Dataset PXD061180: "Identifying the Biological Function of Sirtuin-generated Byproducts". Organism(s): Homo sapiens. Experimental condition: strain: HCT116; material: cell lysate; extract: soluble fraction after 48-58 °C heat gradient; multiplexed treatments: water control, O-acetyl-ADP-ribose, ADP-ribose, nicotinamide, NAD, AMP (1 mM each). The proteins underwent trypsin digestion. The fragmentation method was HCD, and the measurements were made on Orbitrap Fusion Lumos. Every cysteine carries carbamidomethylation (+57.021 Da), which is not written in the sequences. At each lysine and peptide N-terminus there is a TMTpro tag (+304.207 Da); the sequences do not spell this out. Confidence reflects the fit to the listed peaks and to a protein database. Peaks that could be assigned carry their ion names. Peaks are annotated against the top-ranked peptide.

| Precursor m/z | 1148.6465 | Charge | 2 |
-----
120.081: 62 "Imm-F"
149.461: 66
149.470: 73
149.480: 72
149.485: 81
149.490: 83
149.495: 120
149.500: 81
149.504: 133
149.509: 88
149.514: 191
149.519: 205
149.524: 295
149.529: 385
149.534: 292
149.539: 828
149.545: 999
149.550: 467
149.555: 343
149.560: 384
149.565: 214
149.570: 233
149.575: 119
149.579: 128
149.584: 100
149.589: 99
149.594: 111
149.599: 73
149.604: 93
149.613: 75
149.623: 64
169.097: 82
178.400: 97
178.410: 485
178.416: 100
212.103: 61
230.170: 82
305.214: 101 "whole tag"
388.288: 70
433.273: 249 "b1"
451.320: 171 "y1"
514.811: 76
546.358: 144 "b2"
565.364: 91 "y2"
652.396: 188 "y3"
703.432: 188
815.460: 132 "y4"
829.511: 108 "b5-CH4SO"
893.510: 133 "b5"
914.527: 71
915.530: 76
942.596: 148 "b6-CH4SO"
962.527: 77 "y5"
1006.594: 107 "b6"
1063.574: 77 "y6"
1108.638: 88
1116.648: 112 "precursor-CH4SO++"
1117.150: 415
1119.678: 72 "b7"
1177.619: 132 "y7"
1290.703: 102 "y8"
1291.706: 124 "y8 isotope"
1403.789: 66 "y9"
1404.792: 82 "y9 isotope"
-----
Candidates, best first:
#1 QLM[Oxidation]SLIINTFYSNK 0.99
Chemical formula: C92[13C]14H172N20[15N]4O29S
Theoretical neutral mass: 2295.2794 Da
Mass error: -0.4 ppm
Matched intensity: 23%
Neutral mass: 2295.278 Da
Specificity: one end was not made by the enzyme